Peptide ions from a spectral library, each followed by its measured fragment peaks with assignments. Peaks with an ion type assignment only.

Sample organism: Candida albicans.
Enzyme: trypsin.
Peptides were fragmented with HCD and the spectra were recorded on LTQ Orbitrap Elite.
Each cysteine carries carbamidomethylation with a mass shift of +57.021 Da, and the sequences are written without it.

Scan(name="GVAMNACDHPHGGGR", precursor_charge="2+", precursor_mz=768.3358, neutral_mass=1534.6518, mz=[580.299, 228.135, 717.358, 157.098, 129.103, 346.185, 690.294, 1177.500, 992.415, 1063.452, 483.246, 110.072, 655.278, 589.255, 317.130, 654.775, 289.164, 956.370, 832.384, 104.054, 235.120, 175.120, 359.181, 563.268, 759.820, 1190.479, 527.234, 1160.473, 544.258, 532.232, 203.086, 158.092, 388.169, 700.335, 246.092, 186.089, 175.090, 580.743, 466.223, 496.711, 112.088, 461.149, 195.089, 759.327, 232.142], intensity=[1.00, 0.57, 0.49, 0.42, 0.36, 0.35, 0.21, 0.21, 0.20, 0.19, 0.16, 0.14, 0.13, 0.12, 0.12, 0.11, 0.11, 0.11, 0.10, 0.08, 0.07, 0.07, 0.07, 0.06, 0.06, 0.06, 0.06, 0.06, 0.05, 0.05, 0.05, 0.05, 0.04, 0.04, 0.04, 0.04, 0.04, 0.03, 0.03, 0.03, 0.03, 0.03, 0.03, 0.03, 0.03], assignment=["y6", "b3", "y7", "b2", "a2", "y4", "y13++", "y11", "y9", "y10", "y5", "imm. H", "y12++ M+1", "y11++", "internal AMN", "y12++", "y3", "b9", "y8", "imm. M", "internal HP", "y1", "b4", "y6-NH3", "precursor-NH3++", "b11", "b6-NH3", "y11-NH3", "b6", "y10++", "internal AM", "y1-NH3", "internal AMNA", "y7-NH3", "internal MN", "internal NA", "internal AM-CO", "y11-NH3++", "y5-NH3", "y9++", "imm. R-NH3", "internal NACD", "internal HG", "precursor-H2O++", "y2"])
Certainty: very high

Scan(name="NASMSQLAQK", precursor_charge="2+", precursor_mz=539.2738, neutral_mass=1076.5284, mz=[158.093, 186.089, 892.460, 674.387, 141.067, 129.103, 346.211, 147.114, 805.429, 255.110, 104.054, 459.295, 258.146, 169.062, 130.087, 216.099, 101.072, 275.173, 219.081, 257.163, 329.184, 191.085, 273.121, 400.219, 200.104, 587.354, 347.140, 313.188, 256.094, 434.172, 875.438, 570.329, 963.492, 159.077, 185.130, 131.082, 188.103, 329.129, 657.367, 387.136], intensity=[1.00, 0.50, 0.42, 0.39, 0.39, 0.32, 0.27, 0.27, 0.20, 0.20, 0.18, 0.17, 0.17, 0.16, 0.16, 0.13, 0.13, 0.13, 0.10, 0.10, 0.10, 0.08, 0.07, 0.06, 0.06, 0.06, 0.05, 0.05, 0.05, 0.04, 0.04, 0.04, 0.03, 0.03, 0.03, 0.03, 0.02, 0.02, 0.02, 0.02], assignment=["a2", "b2", "y8", "y6", "internal AS-H2O", "y1-H2O", "y3", "y1", "y7", "b3-H2O", "imm. M", "y4", "y2-NH3", "b2-NH3", "y1-NH3", "internal SQ", "imm. Q", "y2", "internal SM", "y2-H2O", "y3-NH3", "internal SM-CO", "b3", "internal SQLA", "internal AQ", "y5", "internal MSQ", "internal QLA", "b3-NH3", "internal SMSQ", "y8-NH3", "y5-NH3", "y9", "internal AS", "internal LA", "internal AS-CO", "internal SQ-CO", "internal MSQ-H2O", "y6-NH3", "b4-NH3"])
Certainty: very high